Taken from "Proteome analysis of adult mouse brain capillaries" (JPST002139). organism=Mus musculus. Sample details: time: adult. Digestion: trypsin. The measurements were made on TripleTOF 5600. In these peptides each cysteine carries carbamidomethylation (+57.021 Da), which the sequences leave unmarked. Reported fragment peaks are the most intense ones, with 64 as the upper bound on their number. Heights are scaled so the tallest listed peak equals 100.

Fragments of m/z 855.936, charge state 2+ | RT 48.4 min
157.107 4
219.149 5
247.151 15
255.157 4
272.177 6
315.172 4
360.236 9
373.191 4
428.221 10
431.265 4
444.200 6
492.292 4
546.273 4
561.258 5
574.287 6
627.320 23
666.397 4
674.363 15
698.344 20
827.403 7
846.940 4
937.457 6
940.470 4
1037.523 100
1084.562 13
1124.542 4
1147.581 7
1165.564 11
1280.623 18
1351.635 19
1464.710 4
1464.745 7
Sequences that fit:
1. VFLADQPIEAPEEPR (near certain)
Modified residues: none
Intensity explained: 77%
Precursor neutral mass: 1709.857 Da
Residues the ladder does not order: V1-F2, P11-E13, P14-R15
What each peak is: 157.107 [y1-H2O]; 219.149 [a2]; 272.177 [y2]; 431.265 [b4]; 574.287 [y10-H2O(2+)]; 627.320 [y5]; 674.363 [b6]; 698.344 [y6]; 827.403 [y7]; 846.940 [precursor-H2O(2+)]; 940.470 [y8]; 1037.523 [y9]; 1084.562 [b10]; 1147.581 [y10-H2O]; 1165.564 [y10]; 1280.623 [y11]; 1351.635 [y12]; 1464.745 [y13]